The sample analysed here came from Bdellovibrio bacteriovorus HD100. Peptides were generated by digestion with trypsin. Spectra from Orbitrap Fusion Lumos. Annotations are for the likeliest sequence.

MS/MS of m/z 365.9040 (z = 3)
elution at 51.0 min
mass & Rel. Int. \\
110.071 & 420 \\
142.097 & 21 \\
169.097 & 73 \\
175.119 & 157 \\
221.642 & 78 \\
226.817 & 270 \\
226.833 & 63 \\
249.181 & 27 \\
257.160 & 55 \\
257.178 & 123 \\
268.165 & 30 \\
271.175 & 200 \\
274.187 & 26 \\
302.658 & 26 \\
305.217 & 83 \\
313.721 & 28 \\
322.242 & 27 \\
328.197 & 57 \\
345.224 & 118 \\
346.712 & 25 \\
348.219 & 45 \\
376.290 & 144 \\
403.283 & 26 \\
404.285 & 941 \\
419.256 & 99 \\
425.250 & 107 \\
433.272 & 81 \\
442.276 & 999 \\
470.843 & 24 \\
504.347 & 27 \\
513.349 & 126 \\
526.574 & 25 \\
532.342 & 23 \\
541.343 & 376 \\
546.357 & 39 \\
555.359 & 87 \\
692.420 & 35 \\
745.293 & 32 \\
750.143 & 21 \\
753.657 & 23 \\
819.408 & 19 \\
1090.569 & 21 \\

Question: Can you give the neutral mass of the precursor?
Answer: Taking the proton mass 1.00728 off the m/z and then multiplying by 3 gives 1094.690 Da.

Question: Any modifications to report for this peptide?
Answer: Yes. Modification list: a TMTpro tag on the N-terminus.

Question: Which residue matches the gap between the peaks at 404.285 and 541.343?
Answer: The interval measures 137.058 and matches histidine (H), residue mass 137.059.

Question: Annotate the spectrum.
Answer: 175.119: y1 +R, 274.187: y2 +V, 345.224: y3 +A, 442.276: y4 +P, 221.642: y4^2, 555.359: y5 +L, 692.420: y6 +H, 346.712: y6^2, 404.285: b1 +(tmtpro)-V, 541.343: b2 +H, 271.175: b2^2, 257.160: y2-NH3, 328.197: y3-NH3, 425.250: y4-NH3, 376.290: a1, 513.349: a2, 169.097: int. PA, 268.165: int. PAV, 110.071: immonium H

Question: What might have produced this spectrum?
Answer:
  (tmtpro)-VHLPAVR, probability 0.99

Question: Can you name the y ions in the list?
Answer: y1, y2, y3, y4, y5 and y6.

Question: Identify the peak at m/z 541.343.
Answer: For m/z 541.343, the assignment is b2: the first 2 residues (VH), charge 1+.

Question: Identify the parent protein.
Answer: HEAT repeat domain-containing protein (Bd2686, Q6MJT2), residues 203 to 209.

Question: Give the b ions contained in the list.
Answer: b1 and b2.